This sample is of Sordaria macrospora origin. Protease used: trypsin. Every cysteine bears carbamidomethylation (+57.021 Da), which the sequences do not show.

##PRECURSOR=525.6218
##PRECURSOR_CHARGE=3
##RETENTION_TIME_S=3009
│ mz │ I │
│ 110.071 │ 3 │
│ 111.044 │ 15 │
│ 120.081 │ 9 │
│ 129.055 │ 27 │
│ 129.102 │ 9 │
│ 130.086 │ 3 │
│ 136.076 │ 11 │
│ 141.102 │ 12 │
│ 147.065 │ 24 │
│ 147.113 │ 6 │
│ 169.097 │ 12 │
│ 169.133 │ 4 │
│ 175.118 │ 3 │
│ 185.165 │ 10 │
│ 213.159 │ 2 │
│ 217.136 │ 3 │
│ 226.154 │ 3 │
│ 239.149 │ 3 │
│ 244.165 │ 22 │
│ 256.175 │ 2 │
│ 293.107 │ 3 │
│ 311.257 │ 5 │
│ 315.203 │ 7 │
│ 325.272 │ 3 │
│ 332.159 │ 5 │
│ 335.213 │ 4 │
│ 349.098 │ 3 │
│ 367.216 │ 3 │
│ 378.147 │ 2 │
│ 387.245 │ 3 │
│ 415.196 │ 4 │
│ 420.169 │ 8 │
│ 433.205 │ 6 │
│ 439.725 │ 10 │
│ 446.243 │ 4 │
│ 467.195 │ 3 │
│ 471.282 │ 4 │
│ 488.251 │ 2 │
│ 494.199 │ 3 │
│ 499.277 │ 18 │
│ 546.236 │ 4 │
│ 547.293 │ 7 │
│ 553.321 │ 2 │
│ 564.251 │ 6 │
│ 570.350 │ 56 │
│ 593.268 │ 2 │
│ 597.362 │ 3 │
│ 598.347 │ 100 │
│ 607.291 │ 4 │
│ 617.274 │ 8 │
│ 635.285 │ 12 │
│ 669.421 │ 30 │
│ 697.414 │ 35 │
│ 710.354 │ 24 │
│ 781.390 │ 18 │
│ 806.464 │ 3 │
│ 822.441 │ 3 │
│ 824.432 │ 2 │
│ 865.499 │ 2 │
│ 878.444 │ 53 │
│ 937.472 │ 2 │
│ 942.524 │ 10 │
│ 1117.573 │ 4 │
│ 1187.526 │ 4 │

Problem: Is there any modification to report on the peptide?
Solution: The answer is no.

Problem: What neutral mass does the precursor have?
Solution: Evaluating 3 × (m/z − 1.00728) gives 1573.844 Da.

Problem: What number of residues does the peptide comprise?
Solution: Residue count: 14.

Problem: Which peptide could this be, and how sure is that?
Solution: VRGWVVPAYTMAPK
Confidence in the match: 99%

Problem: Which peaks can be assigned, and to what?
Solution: 120.081 -> b2-NH3++, 129.102 -> y1-H2O, 130.086 -> y1-NH3, 136.076 -> immonium Y, 141.102 -> int. PA-CO, 147.113 -> y1, 169.097 -> int. PA, 226.154 -> y2-H2O, 239.149 -> b2-NH3, 244.165 -> y2, 256.175 -> b2, 315.203 -> y3, 332.159 -> int. PAY, 433.205 -> int. PAYT, 439.725 -> y8++, 446.243 -> y4, 467.195 -> int. AYTM, 471.282 -> a4, 499.277 -> b4, 547.293 -> y5, 564.251 -> int. PAYTM, 570.350 -> a5, 598.347 -> b5, 635.285 -> int. PAYTMA, 669.421 -> a6, 697.414 -> b6, 710.354 -> y6, 781.390 -> y7, 865.499 -> b8, 878.444 -> y8

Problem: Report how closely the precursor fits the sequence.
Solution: That is an error of -0.2 ppm, since the calculated m/z is 525.6219.